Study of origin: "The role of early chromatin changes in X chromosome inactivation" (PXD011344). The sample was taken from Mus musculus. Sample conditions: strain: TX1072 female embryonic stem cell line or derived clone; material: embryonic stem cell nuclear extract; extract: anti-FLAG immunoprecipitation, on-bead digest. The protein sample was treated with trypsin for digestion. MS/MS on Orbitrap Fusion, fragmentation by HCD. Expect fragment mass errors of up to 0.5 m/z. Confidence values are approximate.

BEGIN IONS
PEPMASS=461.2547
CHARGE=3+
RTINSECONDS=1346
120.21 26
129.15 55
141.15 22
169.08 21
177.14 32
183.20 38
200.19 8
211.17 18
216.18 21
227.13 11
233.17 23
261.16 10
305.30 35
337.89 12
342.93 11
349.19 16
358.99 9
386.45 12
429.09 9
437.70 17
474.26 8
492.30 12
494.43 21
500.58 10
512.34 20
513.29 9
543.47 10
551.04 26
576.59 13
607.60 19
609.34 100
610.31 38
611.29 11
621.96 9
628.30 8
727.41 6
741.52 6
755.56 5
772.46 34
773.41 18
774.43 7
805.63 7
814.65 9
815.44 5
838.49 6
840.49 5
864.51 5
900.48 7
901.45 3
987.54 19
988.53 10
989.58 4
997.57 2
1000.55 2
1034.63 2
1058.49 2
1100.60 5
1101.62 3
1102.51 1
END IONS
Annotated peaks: y3 +SSR = 349.19 | y4 +Y = 512.34 | y5 +P = 609.34 | y5++ = 305.30 | y6 +Y = 772.46 | y7 +K = 900.48 | y8 +S = 987.54 | y8++ = 494.43 | y9 +L = 1100.60 | y9++ = 551.04 | y10++ +I = 607.60 | y11+++ +P = 437.70 | b2 +AP = 169.08 | b7-H2O = 755.56 | a2 = 141.15 | y4 isotope = 513.29 | y7 isotope = 901.45 | y8 isotope = 988.53 | y9 isotope = 1101.62
Putative peptide: APILSKYPYSSR (prob. 0.99)
Calculated monoisotopic mass: 1380.7402 Da; Bond coverage: 9 of 11; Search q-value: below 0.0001; Observed mass: 1380.742 Da; Residues the ladder does not order: S10-R12